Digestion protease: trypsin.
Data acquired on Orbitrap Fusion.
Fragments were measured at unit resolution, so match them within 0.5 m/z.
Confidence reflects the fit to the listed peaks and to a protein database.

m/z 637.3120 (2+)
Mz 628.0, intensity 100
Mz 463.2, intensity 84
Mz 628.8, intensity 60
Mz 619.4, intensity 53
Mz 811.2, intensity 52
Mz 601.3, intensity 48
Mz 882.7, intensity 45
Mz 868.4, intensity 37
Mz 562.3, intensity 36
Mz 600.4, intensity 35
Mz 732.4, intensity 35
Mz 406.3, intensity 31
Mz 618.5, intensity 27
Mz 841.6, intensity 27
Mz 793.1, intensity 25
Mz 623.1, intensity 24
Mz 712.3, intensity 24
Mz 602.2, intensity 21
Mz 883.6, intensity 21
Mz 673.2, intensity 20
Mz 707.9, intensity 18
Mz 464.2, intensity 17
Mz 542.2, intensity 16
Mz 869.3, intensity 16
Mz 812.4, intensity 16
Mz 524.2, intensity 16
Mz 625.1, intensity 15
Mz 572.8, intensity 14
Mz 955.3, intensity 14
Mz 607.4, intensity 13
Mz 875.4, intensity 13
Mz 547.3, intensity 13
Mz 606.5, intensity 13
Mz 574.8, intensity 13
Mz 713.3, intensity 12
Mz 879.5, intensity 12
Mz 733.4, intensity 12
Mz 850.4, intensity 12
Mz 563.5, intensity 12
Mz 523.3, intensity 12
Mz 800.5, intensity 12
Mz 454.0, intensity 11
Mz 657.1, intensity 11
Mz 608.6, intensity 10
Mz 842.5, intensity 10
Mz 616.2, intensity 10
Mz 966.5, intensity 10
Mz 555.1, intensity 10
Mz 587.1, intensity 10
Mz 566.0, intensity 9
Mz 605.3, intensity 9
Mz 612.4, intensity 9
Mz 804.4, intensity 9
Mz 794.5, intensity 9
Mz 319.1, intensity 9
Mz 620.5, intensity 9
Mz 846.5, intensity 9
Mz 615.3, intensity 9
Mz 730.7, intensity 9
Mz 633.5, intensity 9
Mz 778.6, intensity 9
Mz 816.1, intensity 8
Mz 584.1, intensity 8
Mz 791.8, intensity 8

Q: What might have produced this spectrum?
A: GSYSFVAVGSSGR (almost certain)

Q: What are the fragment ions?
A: 319.1 -> y3; 406.3 -> y4; 463.2 -> y5; 562.3 -> y6; 732.4 -> y8; 879.5 -> y9; 966.5 -> y10; 542.2 -> b5; 712.3 -> b7; 811.2 -> b8; 868.4 -> b9; 955.3 -> b10; 615.3 -> y7-H2O; 524.2 -> b5-H2O; 850.4 -> b9-H2O; 628.0 -> prec-H2O++; 464.2 -> y5 M+1; 713.3 -> b7 M+1; 733.4 -> y8 M+1; 812.4 -> b8 M+1; 869.3 -> b9 M+1

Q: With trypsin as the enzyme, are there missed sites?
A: None present.